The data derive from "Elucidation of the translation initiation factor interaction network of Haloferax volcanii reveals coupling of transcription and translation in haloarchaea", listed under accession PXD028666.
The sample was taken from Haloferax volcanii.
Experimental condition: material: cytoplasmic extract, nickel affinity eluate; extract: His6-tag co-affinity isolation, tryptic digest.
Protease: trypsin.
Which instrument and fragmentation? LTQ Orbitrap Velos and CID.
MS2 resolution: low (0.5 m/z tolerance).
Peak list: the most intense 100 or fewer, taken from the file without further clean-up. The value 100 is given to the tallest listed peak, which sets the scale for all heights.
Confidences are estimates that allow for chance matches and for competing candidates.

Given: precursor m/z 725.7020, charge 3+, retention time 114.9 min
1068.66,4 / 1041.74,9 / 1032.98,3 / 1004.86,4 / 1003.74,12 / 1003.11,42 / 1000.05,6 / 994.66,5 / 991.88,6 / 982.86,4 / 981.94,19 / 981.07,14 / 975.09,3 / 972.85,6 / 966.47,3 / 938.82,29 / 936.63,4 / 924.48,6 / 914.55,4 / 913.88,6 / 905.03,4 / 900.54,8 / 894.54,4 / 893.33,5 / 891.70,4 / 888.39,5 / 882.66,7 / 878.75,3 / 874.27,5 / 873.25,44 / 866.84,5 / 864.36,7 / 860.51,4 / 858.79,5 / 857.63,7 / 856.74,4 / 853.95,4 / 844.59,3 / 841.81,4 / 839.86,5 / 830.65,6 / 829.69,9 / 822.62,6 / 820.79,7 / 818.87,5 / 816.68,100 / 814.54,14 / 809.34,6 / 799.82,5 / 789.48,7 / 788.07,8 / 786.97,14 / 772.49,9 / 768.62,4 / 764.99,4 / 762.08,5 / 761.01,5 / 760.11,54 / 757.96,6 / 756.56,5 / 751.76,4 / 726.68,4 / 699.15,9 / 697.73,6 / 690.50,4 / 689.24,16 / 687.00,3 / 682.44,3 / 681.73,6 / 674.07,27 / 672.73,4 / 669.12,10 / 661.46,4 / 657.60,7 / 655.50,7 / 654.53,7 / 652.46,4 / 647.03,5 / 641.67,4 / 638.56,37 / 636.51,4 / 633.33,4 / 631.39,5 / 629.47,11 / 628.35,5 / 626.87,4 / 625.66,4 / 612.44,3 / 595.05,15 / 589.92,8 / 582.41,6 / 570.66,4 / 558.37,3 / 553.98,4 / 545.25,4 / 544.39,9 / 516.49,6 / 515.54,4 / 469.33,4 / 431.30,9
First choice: AVEMILDGAPHGAVYSFLER [99%]
Modified residues: none
Calculated mass: 2174.0830 Da
Mass error: +0.5 ppm
Cleavages seen: 10 of 19
Observed mass: 2174.084 Da
Order not fixed by the main ion series: A1-V2, P10-H11, G12-V14, Y15-R20
What each peak is: 431.30 b4 | 544.39 b5 | 545.25 b5 isotope | 629.47 a6 or y11-H2O++ | 638.56 y11++ | 669.12 y18+++ | 674.07 y12++ | 760.11 y14++ | 772.49 b7 | 814.54 y6 | 816.68 y15++ | 873.25 y16++ | 900.54 b9 | 938.82 y17++ | 1003.11 y18++ | 1041.74 y9